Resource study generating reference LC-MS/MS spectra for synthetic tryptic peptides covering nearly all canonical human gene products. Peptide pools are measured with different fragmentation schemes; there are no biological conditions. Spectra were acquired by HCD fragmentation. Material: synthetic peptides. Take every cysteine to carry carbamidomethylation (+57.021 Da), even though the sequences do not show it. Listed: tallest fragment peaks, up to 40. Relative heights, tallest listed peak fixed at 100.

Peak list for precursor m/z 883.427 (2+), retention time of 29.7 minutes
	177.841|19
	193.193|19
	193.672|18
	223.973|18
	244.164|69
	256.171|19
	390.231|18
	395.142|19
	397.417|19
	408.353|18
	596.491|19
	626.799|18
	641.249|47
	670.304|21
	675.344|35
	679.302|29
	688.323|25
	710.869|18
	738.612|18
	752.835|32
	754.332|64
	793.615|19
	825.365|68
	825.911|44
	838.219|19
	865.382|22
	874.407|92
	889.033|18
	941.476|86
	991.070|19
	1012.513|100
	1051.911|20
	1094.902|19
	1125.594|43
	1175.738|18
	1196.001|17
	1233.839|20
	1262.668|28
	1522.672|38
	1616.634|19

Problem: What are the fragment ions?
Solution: y2 at 244.164, y8 at 941.476, y9 at 1012.513, y10 at 1125.594, y11 at 1262.668, y12^2 at 675.344, y13^2 at 710.869, y15^2 at 825.911, b6 at 641.249, b7 at 754.332, b8 at 825.365, b14 at 1522.672, b13-H2O^2 at 679.302, b14-H2O^2 at 752.835, prec-H2O^2 at 874.407

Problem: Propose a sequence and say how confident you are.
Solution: DTEASHLAPNHTTFPK 99%

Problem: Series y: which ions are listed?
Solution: y2, y8, y9, y10, y11, y12, y13 and y15.

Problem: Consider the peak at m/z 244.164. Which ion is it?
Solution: Ion y2 is the peak at m/z 244.164: the last 2 residues (PK), charge 1+.

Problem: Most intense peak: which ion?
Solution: You are looking at y9 at m/z 1012.513, which corresponds to the last 9 residues (APNHTTFPK), charge 1+.

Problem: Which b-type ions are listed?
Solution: b6, b7, b8 and b14.